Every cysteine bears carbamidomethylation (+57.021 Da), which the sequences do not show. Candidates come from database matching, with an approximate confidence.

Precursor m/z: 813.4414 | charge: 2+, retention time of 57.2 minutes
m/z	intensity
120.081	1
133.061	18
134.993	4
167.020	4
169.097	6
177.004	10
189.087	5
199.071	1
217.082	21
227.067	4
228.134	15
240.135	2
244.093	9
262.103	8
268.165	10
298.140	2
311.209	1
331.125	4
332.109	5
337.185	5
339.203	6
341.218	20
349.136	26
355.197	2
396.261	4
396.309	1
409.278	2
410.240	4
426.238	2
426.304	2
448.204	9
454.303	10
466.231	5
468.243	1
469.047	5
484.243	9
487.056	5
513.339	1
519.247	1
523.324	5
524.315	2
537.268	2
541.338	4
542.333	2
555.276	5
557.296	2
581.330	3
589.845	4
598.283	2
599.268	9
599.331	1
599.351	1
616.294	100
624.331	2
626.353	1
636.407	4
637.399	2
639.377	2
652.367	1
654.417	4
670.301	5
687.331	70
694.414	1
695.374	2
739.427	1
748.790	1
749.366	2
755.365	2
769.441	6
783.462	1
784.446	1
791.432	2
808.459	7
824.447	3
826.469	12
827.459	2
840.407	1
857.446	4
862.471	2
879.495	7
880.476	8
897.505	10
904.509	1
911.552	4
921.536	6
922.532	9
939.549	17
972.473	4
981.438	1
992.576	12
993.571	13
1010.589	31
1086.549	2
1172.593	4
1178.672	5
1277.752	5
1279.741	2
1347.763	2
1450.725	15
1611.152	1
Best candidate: INILSLDGLAPAVSEN
P(correct): 99%
Mass error: +0.6 ppm
Protein: Uncharacterized protein C19orf44 (C19orf44, Q9H6X5)
Species: Homo sapiens
Precursor neutral mass: 1624.868 Da
Identified fragments:
| m/z | ion |
|---|---|
| 616.294 | y6 |
| 687.331 | y7 |
| 1010.589 | b10 |
| 349.136 | y3 |
| 217.082 | int. SE |
| 341.218 | b3 |
| 133.061 | y1 |
| 939.549 | b9 |
| 228.134 | b2 |
| 993.571 | b10-NH3 |
| 992.576 | b10-H2O |
| 826.469 | b8 |
| 454.303 | b4 |
| 268.165 | int. PAV |
| 599.268 | y6-NH3 |
| 244.093 | y2-H2O |
| 448.204 | y4 |
| 922.532 | b9-NH3 |
| 484.243 | int. PAVSE |
| 262.103 | y2 |
| 808.459 | b8-H2O |
| 169.097 | int. AP |
| 769.441 | b7 |
| 921.536 | b9-H2O |
| 339.203 | int. GLAP |
| 332.109 | y3-NH3 |
| 523.324 | b5-H2O |
| 189.087 | int. SE-CO |
| 1178.672 | b12 |
| 1277.752 | b13 |
| 670.301 | y7-NH3 |
| 972.473 | y10 |
| 541.338 | b5 |
| 654.417 | b6 |
| 331.125 | y3-H2O |
| 1172.593 | y12 |
| 911.552 | a9 |
| 857.446 | y9 |
| 636.407 | b6-H2O |
| 355.197 | int. PAVS |
| 240.135 | int. APA |
| 598.283 | y6-H2O |
| 1347.763 | b14-NH3 |
| 524.315 | b5-NH3 |
| 637.399 | b6-NH3 |
| 519.247 | y5 |
| 199.071 | int. SE-H2O |
| 840.407 | y9-NH3 |
| 513.339 | a5 |

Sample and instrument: The sample was prepared from Homo sapiens. How were the ions fragmented? By HCD.